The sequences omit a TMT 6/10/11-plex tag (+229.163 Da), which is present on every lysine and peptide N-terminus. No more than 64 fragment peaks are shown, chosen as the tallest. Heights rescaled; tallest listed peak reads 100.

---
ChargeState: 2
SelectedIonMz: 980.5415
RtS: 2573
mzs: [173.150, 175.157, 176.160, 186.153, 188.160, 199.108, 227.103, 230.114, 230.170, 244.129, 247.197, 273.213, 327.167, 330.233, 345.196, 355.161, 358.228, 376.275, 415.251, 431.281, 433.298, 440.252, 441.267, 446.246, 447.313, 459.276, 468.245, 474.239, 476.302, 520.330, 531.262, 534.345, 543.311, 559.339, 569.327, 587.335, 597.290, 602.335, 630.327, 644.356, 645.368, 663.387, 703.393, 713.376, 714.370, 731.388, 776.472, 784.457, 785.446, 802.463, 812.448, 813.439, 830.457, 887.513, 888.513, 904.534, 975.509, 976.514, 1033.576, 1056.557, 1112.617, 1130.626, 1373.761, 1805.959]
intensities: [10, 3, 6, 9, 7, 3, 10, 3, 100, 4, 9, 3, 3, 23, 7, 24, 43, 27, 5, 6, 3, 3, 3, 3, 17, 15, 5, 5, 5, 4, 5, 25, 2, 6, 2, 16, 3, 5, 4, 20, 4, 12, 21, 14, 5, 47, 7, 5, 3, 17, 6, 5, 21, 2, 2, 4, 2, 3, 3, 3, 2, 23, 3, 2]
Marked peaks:
internal-PE-CO: 199.11
internal-PE: 227.10
internal-TQ: 230.11
tag ion: 230.17
internal-GSV: 244.13
a1: 330.23
internal-PEQ: 355.16
b1: 358.23
y1: 376.28
a2: 431.28
b2-H2O: 441.27
y2: 447.31
b2: 459.28
internal-PEQL: 468.25
y3: 534.35
a3: 559.34
b3-H2O: 569.33
b3: 587.34
internal-PEQLE: 597.29
b4: 644.36
y4: 663.39
a5: 703.39
b5-H2O: 713.38
b5: 731.39
y5: 776.47
a6: 802.46
b6-H2O: 812.45
b6: 830.46
y6: 904.53
y7: 1033.58
b8: 1056.56
y8-H2O: 1112.62
y8: 1130.63
Rank 1: QTQGSVPEQLESAK
Estimated probability: 99%
Elemental formula: C78[13C]8H144N20[15N]2O29 | Calculated mass: 1959.0679 Da | Explained intensity: 80% | Cleavages seen: 13 of 13 | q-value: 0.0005 | Organism: Pisum sativum | Precursor neutral mass: 1959.068 Da | Residues whose order the peaks leave open: none

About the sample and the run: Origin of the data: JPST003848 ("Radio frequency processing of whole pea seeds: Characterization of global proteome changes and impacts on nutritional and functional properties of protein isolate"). The sample under study is from Lathyrus oleraceus subsp. oleraceus. Protease for the digest: trypsin. Fragmentation by HCD; spectra measured on Q Exactive.